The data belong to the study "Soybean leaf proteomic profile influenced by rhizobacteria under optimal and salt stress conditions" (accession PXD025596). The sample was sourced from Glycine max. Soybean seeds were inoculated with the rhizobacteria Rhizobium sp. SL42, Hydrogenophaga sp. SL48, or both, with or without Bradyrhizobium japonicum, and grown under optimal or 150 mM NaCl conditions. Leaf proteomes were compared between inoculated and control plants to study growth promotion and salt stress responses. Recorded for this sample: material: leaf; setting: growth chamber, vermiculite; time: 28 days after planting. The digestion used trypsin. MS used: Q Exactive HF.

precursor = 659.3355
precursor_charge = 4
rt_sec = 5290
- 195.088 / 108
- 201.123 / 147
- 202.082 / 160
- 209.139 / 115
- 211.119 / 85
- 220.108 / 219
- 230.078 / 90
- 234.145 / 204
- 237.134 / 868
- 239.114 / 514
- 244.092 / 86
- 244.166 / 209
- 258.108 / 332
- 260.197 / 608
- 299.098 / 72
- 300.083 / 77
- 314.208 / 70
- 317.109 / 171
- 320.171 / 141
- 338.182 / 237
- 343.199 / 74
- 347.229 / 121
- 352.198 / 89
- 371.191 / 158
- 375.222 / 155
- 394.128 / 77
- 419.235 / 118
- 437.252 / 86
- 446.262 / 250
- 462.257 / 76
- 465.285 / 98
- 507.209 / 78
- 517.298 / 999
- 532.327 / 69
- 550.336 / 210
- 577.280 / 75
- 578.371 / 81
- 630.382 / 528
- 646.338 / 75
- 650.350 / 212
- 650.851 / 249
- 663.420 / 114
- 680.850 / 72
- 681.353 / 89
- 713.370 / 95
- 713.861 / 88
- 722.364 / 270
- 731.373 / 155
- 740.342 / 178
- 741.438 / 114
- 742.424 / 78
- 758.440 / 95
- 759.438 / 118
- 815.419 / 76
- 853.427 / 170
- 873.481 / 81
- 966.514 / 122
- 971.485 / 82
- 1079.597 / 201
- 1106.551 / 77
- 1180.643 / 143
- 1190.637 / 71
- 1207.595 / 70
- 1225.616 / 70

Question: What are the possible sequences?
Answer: VHTVLISTQHDETVSNDQIAADLK - 0.90

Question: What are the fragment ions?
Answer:
- 517.298: y5
- 237.134: b2
- 260.197: y2
- 630.382: y6
- 258.108: AAD internal
- 722.364: b13-H2O(2+)
- 446.262: y4
- 338.182: b3
- 550.336: b5
- 317.109: SND internal
- 202.082: SN internal
- 371.191: IAAD internal
- 375.222: y3
- 731.373: b13(2+)
- 201.123: TV internal
- 320.171: b3-H2O
- 209.139: a2
- 663.420: b6
- 758.440: y7
- 230.078: ND internal
- 681.353: b12(2+) isotope
- 244.092: DQ internal
- 437.252: b4
- 815.419: b15-H2O(2+)
- 680.850: b12(2+)
- 299.098: SND-H2O internal
- 314.208: TVL internal
- 532.327: b5-H2O
Looks chimeric with: HTLIIYDDLSK, 2+, precursor 659.36. Ions: y2 234.145, b2 239.114, y3 347.229, b3 352.198, y4 462.257, b4 465.285, y5 577.280, b5 578.371, y6 740.342, y7 853.427, y8 966.514, b8 971.485, y9 1079.597, y10 1180.643